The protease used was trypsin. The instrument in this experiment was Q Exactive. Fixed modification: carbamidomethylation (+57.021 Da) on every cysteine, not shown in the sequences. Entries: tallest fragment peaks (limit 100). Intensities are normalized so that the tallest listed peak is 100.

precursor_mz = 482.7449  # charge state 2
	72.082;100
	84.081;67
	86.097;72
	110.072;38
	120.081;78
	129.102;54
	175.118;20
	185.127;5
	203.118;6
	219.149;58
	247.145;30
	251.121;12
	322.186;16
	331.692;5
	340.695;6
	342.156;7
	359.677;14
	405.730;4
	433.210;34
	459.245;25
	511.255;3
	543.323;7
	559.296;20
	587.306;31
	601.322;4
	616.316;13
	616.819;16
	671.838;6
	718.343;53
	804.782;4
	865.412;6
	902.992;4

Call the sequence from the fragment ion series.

Neutral mass 963.475 Da (precursor m/z 482.7449, 2+).

In the y series, reading runs from the C-terminus and begins at water plus a proton (19.018):
y1 175.118: +156.100 = R
y2 322.186: +147.068 = F
y3 459.245: +137.059 = H
y4 587.306: +128.061 = Q
y5 718.343: +131.037 = M
y6 865.412: +147.069 = F
From the last y ion to the whole peptide (MH+): 99.07 = V

The peptide matched here is VFMQHFR; its mass is calculated as 963.475 Da.

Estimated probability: 99%
Peaks accounted for: 72.082 -> imm(V) | 110.072 -> imm(H) | 120.081 -> imm(F) | 175.118 -> y1 | 219.149 -> a2 | 247.145 -> b2 | 322.186 -> y2 | 359.677 -> y5²⁺ | 433.210 -> y6²⁺ | 459.245 -> y3 | 587.306 -> y4 | 718.343 -> y5 | 865.412 -> y6